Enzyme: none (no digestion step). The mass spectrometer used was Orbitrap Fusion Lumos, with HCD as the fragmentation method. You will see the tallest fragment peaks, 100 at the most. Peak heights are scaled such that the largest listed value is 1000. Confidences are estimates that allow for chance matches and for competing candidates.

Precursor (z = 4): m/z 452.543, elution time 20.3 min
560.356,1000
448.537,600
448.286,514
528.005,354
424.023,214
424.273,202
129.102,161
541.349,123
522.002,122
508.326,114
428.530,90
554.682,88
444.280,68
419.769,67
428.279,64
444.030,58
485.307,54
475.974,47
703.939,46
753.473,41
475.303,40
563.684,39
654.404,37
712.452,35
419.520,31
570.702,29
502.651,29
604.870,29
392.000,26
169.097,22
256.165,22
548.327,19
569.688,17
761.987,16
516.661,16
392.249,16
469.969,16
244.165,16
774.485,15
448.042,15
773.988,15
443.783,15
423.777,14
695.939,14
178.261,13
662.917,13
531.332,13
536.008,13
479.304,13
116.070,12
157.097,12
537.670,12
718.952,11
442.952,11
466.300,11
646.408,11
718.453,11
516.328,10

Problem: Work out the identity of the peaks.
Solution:
mz,ion
116.070,y1+
244.165,y2+
662.917,y11++
712.452,y12++
475.303,y12+++
761.987,y13++
508.326,y13+++
541.349,y14+++
560.356,y15+++
469.969,b13+++
522.002,b14+++
548.327,y9-NH3++
604.870,y10-NH3++
654.404,y11-NH3++
703.939,y12-NH3++
753.473,y13-NH3++
169.097,b2-NH3+
466.300,b5-NH3+
695.939,b13-NH3++
773.988,b14-NH3++
448.042,prec-H2O++++
448.286,prec-NH3++++
129.102,internal GV-CO
157.097,internal GV
256.165,internal GVV
448.537,prec-NH3++++ isotope
774.485,b14-NH3++ isotope

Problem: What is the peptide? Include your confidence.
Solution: KGVVVVIKRRSGQRKP
Confidence: very strong
Next best: n/a

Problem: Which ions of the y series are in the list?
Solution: y1, y2, y11, y12, y13, y14 and y15.

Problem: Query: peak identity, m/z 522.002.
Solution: Peak at m/z 522.002, assigned b14+++: the first 14 residues (KGVVVVIKRRSGQR), charge 3+.